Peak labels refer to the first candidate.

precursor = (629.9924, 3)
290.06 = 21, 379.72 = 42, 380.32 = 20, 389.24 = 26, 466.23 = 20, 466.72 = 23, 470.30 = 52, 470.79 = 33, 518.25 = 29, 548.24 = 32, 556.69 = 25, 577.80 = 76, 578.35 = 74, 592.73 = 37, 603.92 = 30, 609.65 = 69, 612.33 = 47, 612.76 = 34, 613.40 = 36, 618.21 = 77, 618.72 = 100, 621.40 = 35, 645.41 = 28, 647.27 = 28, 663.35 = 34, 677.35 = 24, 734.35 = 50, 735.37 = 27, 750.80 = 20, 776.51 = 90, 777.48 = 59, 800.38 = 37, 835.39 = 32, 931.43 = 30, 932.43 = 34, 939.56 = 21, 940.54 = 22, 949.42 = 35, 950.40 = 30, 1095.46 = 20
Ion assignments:
290.06  y_2
389.24  y_3
466.23  y_8-H2O^2
518.25  y_4
556.69  y_9^2
577.80  b_8^2
612.33  b_9-H2O^2
621.40  b_9^2
645.41  b_4-H2O
647.27  y_5
663.35  b_4
677.35  b_10-H2O^2 or b_10-NH3^2
734.35  y_6
735.37  y_6 isotope
750.80  b_11^2
776.51  b_5
800.38  b_12^2
835.39  y_7
931.43  y_8-H2O
939.56  b_6
949.42  y_8
1095.46  y_9-NH3
Candidate peptides: {"[TMTpro]-ASLSLYNTSEEVDR": 0.99}
Molecular formula: C74[13C]7H131N19[15N]2O30
Theoretical neutral mass: 1886.9546 Da
Mass error: +0.4 ppm
Cleavages seen: 9 of 13
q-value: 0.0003
From protein: cysteine desulfurase (KY5_2745, A0A291Q8G7)
Location: 414-427
Species: Streptomyces formicae
Measured neutral mass: 1886.955 Da

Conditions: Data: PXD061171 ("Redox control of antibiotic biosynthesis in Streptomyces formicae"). Taxon: Streptomyces formicae. The sample: material: whole-cell biomass; medium: SFM agar; time: 5 days growth. Peptides were generated by digestion with trypsin. Acquisition details: instrument Orbitrap Eclipse, fragmentation CID. Fragment tolerance: 0.5 m/z.